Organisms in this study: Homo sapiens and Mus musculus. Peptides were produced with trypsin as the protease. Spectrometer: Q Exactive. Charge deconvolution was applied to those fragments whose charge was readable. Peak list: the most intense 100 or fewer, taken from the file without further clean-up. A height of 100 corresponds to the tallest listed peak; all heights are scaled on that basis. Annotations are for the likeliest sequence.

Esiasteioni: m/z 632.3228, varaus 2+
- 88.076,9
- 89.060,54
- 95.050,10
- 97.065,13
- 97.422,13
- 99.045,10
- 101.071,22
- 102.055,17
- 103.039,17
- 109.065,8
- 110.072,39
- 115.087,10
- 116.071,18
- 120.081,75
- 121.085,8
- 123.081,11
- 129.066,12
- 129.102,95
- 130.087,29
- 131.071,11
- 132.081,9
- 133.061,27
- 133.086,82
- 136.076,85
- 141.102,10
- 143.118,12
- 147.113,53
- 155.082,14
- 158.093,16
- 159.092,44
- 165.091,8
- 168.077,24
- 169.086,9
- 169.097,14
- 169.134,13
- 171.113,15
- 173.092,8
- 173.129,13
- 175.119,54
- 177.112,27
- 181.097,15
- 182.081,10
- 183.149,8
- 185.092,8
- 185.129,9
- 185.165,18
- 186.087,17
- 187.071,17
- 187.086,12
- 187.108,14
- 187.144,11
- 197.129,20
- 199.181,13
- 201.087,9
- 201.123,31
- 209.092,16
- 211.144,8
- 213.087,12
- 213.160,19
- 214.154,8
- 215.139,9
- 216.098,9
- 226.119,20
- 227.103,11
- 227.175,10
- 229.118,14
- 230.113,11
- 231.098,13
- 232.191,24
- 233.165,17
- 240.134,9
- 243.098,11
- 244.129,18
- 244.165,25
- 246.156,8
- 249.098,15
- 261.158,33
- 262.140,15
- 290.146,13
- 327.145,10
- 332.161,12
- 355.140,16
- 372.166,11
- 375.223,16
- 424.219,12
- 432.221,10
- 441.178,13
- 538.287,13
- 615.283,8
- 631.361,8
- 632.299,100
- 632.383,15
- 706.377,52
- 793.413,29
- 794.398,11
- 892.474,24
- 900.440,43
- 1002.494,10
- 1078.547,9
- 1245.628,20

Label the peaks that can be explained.
147.113,y1 +K
262.140,y2 +D
375.223,y3 +L
538.287,y4 +Y
706.377,y6 +PA
793.413,y7 +S
892.474,y8 +V
1078.547,y9 +W
186.087,b2 +QG
372.166,b3 +W
129.102,y1-18
130.087,y1-17
244.129,y2-18
168.077,b2-18
355.140,b3-17
101.071,a1
158.093,a2
332.161,PAY internal
136.076,imm. Y
159.092,imm. W

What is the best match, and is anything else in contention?
QGWVSPAYLDK [99%]

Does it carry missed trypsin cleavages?
None were missed.